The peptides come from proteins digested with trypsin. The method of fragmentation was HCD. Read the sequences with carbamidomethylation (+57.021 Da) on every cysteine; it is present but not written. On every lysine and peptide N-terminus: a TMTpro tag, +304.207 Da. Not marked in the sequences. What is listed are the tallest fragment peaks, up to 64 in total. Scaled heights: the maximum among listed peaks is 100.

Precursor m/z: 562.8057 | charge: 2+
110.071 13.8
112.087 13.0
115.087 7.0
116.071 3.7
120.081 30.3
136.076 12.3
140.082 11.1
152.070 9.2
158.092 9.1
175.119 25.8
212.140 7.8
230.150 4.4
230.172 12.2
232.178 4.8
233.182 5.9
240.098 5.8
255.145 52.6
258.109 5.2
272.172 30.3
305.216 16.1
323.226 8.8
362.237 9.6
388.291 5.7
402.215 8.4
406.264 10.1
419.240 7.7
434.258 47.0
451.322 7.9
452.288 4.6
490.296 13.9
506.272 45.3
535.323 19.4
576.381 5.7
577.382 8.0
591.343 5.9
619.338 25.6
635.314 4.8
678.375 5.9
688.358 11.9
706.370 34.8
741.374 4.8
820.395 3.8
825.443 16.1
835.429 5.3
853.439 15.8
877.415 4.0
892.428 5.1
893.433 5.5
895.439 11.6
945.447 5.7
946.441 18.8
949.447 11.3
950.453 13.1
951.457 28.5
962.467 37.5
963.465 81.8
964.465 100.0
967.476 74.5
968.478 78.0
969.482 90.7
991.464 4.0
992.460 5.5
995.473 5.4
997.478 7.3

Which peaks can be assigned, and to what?
y1: 175.119
y2: 272.172
y3: 419.240
y4: 506.272
y5: 635.314
b1: 362.237
b2: 490.296
b3: 619.338
b4: 706.370
b5: 853.439
y1-NH3: 158.092
y2-NH3: 255.145
y3-NH3: 402.215
b4-H2O: 688.358
b5-H2O: 835.429
a3: 591.343
a4: 678.375
a5: 825.443
R-NH3 immonium: 112.087
F immonium: 120.081
intact tag: 305.216

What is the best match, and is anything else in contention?
GQESFPR
Estimated probability: 99%

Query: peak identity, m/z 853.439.
The ion observed at m/z 853.439 is b5. It represents the first 5 residues (GQESF), charge 1+.

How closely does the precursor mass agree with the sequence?
The calculated m/z comes out at 562.8046, for an error of +1.9 ppm.